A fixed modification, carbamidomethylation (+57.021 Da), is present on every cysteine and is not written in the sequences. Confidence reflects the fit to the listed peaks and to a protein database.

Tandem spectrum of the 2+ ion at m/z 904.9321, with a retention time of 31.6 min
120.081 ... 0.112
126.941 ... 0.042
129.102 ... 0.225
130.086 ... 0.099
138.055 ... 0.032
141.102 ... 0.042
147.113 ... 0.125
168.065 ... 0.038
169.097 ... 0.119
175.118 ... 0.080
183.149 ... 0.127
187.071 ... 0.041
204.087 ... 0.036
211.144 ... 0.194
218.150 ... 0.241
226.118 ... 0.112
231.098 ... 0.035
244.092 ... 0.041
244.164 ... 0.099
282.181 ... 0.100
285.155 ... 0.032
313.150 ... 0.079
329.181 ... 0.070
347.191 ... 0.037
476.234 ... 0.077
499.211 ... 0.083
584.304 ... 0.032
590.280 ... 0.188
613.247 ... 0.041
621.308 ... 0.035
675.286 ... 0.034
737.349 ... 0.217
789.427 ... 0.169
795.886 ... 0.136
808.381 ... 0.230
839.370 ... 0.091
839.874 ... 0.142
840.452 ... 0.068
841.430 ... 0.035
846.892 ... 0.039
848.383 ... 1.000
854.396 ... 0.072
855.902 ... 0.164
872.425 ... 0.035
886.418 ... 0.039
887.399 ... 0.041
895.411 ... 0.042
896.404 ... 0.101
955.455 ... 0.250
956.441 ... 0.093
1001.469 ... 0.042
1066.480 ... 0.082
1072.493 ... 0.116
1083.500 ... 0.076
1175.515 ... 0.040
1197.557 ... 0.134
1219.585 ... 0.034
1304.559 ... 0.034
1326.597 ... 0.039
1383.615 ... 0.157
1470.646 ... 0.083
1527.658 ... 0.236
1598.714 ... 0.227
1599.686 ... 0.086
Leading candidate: IPAGSGENQFAFNEEAK (90%)
Mods: none
Calculated monoisotopic mass: 1807.8377 Da
Precursor mass error: +6.6 ppm
Backbone bonds with an ion: 16 of 16
Neutral mass: 1807.850 Da
Order not fixed by the main ion series: none
Marked peaks: {"848.383": "y16++", "955.455": "y8", "218.150": "y2", "1527.658": "y14", "808.381": "y7", "1598.714": "y15", "129.102": "y1-H2O", "737.349": "y6", "211.144": "b2", "590.280": "y5", "1383.615": "y12", "839.874": "y16-NH3++", "1197.557": "y10", "183.149": "a2", "147.113": "y1", "169.097": "int(PA)", "1072.493": "b11", "120.081": "immonium F", "226.118": "int(PAG)", "896.404": "precursor-NH3++", "282.181": "b3", "130.086": "y1-NH3", "839.370": "y16-H2O++", "1470.646": "y13", "499.211": "int(PAGSGE)", "1066.480": "y9-NH3", "313.150": "int(PAGS)", "476.234": "y4", "1083.500": "y9", "854.396": "b9", "329.181": "y3-H2O", "141.102": "int(PA-CO)", "1001.469": "b10", "244.092": "int(EN)", "187.071": "int(GE)", "1326.597": "y11", "347.191": "y3", "1219.585": "b12"}

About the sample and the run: Digestion: trypsin. Fragmentation: HCD.